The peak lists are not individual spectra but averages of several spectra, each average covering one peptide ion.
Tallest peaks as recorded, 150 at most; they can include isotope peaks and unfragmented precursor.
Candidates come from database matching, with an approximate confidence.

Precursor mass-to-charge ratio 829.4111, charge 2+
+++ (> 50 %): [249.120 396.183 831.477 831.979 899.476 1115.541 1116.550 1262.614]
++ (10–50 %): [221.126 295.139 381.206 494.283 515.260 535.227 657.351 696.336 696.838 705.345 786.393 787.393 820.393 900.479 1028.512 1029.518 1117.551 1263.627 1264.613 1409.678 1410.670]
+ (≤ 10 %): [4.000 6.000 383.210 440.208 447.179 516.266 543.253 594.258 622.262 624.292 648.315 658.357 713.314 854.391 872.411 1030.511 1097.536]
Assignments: {"381.206": "y3", "494.283": "y4", "657.351": "y5", "786.393": "y6", "899.476": "y7", "1028.512": "y8", "1115.541": "y9", "1262.614": "y10", "1409.678": "y11", "705.345": "y11^2+", "249.120": "b2", "396.183": "b3", "543.253": "b4", "872.411": "b7", "1097.536": "y9-H2O", "696.336": "y11-H2O^2+", "696.838": "y11-NH3^2+", "854.391": "b7-H2O", "221.126": "a2", "515.260": "a4", "820.393": "prec-H2O^2+", "295.139": "FF internal", "440.208": "YLY internal", "535.227": "EIEY internal", "516.266": "a4 isotope", "658.357": "y5 isotope", "900.479": "y7 isotope", "1116.550": "y9 isotope", "1117.551": "y9 2nd isotope", "1263.627": "y10 isotope", "1264.613": "y10 2nd isotope"}
Candidate sequences:
- TFFFSEIEYLYAK (prob. 99%)
Mods: none | Chemical formula: C83H112N14O22 | Intensity explained: 72% | Organism: Zea mays

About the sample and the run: Sample species: Zea mays. MS2 fragmentation method: CID.